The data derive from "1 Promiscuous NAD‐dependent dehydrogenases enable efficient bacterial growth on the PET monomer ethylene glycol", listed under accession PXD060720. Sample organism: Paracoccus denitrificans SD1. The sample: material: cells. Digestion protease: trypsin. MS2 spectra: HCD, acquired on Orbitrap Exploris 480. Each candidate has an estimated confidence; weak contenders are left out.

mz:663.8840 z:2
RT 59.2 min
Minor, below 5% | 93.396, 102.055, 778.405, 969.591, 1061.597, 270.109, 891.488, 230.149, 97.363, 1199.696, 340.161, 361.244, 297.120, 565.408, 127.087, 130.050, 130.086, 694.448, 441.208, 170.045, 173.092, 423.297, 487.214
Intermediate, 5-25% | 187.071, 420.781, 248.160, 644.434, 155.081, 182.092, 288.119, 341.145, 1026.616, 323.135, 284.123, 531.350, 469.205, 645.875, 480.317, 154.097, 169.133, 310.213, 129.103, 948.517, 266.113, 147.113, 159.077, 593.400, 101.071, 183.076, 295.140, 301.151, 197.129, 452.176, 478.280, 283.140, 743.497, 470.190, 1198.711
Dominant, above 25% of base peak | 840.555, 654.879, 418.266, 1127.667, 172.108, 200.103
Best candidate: QATGEPVLLGITK (0.99)
Modified residues: none
Elemental formula: C59H103N15O19
Calculated monoisotopic mass: 1325.7555 Da
Explained intensity: 87%
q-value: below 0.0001
Taxon: Paracoccus denitrificans
Observed mass: 1325.753 Da
Peaks accounted for:
ion	m/z
a1	101.071
immonium E	102.055
y1-H2O	129.103
y1-NH3	130.086
y1	147.113
int. AT-H2O	155.081
int. TG	159.077
int. PV-CO	169.133
a2	172.108
int. AT	173.092
b2-H2O	182.092
b2-NH3	183.076
int. GE	187.071
int. PV	197.129
b2	200.103
y2-H2O	230.149
y2	248.160
int. TGE-H2O	270.109
b3-H2O	283.140
b3-NH3	284.123
int. TGE	288.119
b3	301.151
int. PVL	310.213
b4-H2O	340.161
b4-NH3	341.145
y3	361.244
y4	418.266
y8 2+	420.781
int. PVLL	423.297
b5-H2O	469.205
b5-NH3	470.190
int. PVLLG	480.317
b5	487.214
y5	531.350
int. PVLLGI	593.400
y6	644.434
prec-H2O 2+	654.879
y7	743.497
b8-H2O	778.405
y8	840.555
b9-H2O	891.488
b10-H2O	948.517
y9	969.591
y10	1026.616
b11-H2O	1061.597
y11	1127.667
y12	1198.711